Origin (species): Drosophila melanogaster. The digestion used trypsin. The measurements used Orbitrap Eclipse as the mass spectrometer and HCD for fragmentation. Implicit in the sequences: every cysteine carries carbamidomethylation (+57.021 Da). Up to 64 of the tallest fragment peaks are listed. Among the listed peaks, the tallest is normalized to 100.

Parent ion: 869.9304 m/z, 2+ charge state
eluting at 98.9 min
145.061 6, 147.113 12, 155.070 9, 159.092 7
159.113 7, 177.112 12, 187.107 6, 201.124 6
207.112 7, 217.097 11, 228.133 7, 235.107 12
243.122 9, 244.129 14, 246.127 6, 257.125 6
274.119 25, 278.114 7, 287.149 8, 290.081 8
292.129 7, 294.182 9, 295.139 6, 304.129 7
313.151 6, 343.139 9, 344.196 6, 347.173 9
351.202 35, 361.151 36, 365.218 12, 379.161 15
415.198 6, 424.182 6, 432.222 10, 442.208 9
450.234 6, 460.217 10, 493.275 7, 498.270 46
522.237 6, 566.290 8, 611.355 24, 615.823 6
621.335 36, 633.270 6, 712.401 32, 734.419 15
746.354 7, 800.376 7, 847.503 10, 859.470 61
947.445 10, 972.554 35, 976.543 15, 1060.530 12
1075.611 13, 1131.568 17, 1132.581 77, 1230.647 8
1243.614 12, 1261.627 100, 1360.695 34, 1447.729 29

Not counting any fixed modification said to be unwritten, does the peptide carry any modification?
No, there is none to report.

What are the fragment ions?
b2 145.061, y1 147.113, int. SV-CO 159.113, int. SV 187.107, int. SF-CO 207.112, int. SF-H2O 217.097, int. SF 235.107, b3-H2O 274.119, int. EC 290.081, b3 292.129, y2 294.182, y3 351.202, b4-H2O 361.151, b4 379.161, b5-H2O 460.217, y4 498.270, int. CIFT 522.237, y5 611.355, y6 712.401, y7 859.470, y8 972.554, y9 1132.581, y10-H2O 1243.614, y10 1261.627, y11 1360.695, y12 1447.729

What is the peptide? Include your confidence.
GSFSVECIFTLFGFK 0.99
Likely interfering peptide: SGVVQEEAFLAVSTLVELLGAQFAK, 3+, precursor 869.47. Ions: b3 244.129, y3 365.218, y4 493.275, y6 621.335, y7 734.419, b8 800.376, y8 847.503, b9 947.445, y9 976.543, b10 1060.530, y10 1075.611, b11 1131.568